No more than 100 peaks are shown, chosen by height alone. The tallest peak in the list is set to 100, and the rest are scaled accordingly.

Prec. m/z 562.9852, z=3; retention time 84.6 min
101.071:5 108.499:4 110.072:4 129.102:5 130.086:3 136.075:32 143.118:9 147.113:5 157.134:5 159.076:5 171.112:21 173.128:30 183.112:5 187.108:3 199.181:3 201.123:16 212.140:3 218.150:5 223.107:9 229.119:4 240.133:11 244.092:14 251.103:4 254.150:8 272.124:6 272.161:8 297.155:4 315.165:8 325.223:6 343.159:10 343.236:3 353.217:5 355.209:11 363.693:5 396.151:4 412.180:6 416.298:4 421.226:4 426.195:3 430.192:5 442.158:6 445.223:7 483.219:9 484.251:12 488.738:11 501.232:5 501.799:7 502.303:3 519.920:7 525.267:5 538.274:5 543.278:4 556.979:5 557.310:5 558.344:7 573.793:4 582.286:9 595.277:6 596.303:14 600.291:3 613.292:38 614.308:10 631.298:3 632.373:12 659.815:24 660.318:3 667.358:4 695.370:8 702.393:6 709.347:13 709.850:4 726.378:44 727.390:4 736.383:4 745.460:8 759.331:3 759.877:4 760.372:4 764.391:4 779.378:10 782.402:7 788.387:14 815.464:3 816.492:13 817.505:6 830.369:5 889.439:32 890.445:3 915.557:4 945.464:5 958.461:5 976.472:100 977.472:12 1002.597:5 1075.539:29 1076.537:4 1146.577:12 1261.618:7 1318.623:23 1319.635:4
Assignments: 147.113 = y1 +K, 416.298 = y3 +LR, 632.373 = y5 +TD, 745.460 = y6 +I, 816.492 = y7 +A, 915.557 = y8 +V, 1002.597 = y9 +S, 501.799 = y9^2, 558.344 = y10^2 +L, 129.102 = y1-H2O, 130.086 = y1-NH3, 442.158 = b4-NH3, 101.071 = a1, 556.979 = p-H2O^3, 502.303 = y9^2 13C, 557.310 = p-H2O^3 13C
Best candidate: QSQDLLSVAITDLRK - 90%
Calculated monoisotopic mass: 1685.9312 Da | Explained intensity: 10% | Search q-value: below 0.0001 | Stretches of unproven order: Q1-L5, T11-D12, L13-R14
Further peaks fit a co-eluting peptide: IGTVGDAVSYIEEHAK, charge 3, m/z 563.62; its peaks: 171.112 = b2, 218.150 = y2, 272.161 = b3, 355.209 = y3, 484.251 = y4, 543.278 = b6, 613.292 = y5, 726.378 = y6, 889.439 = y7, 976.472 = y8, 1075.539 = y9, 1146.577 = y10, 1318.623 = y12

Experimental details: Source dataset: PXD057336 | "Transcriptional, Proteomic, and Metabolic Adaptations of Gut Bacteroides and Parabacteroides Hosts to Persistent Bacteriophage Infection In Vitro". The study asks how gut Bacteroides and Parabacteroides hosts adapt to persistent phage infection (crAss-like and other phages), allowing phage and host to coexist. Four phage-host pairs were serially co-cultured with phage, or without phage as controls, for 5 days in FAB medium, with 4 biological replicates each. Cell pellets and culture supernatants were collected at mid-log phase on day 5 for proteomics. Proteins were proteolysed with trypsin. How were the spectra acquired? On Orbitrap Exploris 480, using HCD.